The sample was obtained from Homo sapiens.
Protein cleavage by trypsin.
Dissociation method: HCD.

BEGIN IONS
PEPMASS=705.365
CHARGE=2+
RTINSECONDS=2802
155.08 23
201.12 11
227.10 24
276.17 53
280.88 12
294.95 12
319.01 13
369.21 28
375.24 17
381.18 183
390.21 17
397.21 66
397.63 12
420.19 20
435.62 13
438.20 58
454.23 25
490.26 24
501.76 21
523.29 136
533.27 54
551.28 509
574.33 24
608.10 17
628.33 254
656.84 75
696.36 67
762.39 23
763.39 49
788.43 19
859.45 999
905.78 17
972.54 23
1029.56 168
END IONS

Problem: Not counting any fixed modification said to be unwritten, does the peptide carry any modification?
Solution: No modification to report.

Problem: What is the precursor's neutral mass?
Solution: 1408.715 Da, from (m/z − 1.00728) × 2.

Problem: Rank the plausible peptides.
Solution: PGPEGLPGMALGASR
Match confidence: firm

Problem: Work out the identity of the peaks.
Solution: b2 at 155.08, internal PE at 227.10, b4 at 381.18, y4 at 390.21, internal PEGL at 397.21, b5-H2O at 420.19, b5 at 438.20, a6 at 523.29, b6-H2O at 533.27, b6 at 551.28, y6 at 574.33, y13(2+) at 628.33, y14(2+) at 656.84, parent-H2O(2+) at 696.36, y8 at 762.39, y9 at 859.45, y10 at 972.54, y11 at 1029.56

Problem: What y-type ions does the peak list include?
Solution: y4, y6, y8, y9, y10, y11, y13 and y14.

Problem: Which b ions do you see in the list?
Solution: b2, b4, b5 and b6.

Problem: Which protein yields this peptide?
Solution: Tumor necrosis factor alpha-induced protein 3 (TNFAIP3, P21580), residues 425 to 439.